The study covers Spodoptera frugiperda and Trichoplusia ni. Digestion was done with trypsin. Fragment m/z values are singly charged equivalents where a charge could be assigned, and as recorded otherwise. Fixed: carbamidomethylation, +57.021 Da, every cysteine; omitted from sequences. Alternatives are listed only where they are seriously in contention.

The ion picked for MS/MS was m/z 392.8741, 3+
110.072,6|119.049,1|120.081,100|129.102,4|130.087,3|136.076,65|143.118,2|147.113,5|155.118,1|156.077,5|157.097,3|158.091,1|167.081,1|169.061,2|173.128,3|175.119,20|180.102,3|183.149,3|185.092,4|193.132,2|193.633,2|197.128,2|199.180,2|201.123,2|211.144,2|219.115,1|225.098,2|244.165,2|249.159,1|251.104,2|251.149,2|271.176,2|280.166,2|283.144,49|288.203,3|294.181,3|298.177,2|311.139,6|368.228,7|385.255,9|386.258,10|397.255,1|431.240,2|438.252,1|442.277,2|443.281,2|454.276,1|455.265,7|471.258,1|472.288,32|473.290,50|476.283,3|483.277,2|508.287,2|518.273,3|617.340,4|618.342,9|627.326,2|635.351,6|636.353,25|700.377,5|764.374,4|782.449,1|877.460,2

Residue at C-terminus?
It is lysine (K).

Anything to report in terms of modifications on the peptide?
Yes. Reportable: oxidation on M5.

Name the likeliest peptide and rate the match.
EGLIM(ox)VSHFK
ID confidence: 0.99

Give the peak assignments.
- immonium H, 110.072
- immonium F, 120.081
- y1-18, 129.102
- y1-17, 130.087
- y1, 147.113
- b2-18, 169.061
- y2, 294.181
- y3, 431.240
- y4, 518.273
- y5, 617.340
- y6-64, 700.377
- y6, 764.374
- y7, 877.460

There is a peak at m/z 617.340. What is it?
m/z: 617.340 | Ion: y5 | Description: the last 5 residues (VSHFK), charge 1+

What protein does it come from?
Carboxylic ester hydrolase (A0A5Q0TZ03, Spodoptera frugiperda), residues 323 to 332; the same sequence is also encoded elsewhere (other genes: 2).

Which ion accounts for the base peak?
The ion at m/z 120.081 is immonium F, corresponding to the immonium ion of phenylalanine.